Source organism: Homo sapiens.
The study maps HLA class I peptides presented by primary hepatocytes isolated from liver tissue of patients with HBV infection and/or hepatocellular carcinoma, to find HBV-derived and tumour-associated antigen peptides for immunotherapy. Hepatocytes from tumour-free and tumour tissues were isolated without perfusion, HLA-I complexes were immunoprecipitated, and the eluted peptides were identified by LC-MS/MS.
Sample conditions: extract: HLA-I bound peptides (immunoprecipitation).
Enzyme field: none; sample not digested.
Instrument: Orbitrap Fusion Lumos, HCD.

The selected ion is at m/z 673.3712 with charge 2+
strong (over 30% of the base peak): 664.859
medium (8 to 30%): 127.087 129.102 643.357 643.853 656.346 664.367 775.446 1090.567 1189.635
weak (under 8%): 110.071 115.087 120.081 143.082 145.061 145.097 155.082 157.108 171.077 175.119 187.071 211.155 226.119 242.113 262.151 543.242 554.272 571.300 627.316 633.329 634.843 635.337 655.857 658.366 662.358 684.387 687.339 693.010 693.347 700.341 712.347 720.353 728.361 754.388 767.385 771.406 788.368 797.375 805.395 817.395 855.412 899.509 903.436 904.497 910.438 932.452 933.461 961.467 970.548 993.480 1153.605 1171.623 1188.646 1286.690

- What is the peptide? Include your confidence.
  RVWELSKANSR
Confidence: very strong

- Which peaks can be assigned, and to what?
  157.108	y1-H2O
175.119	y1
262.151	y2
554.272	b4-NH3
571.300	b4
662.358	y6
664.367	p-H2O++
664.859	p-NH3++
684.387	b5
754.388	b6-NH3
775.446	y7
899.509	b7
970.548	b8
1090.567	y9
1153.605	b10-H2O
1171.623	b10
1189.635	y10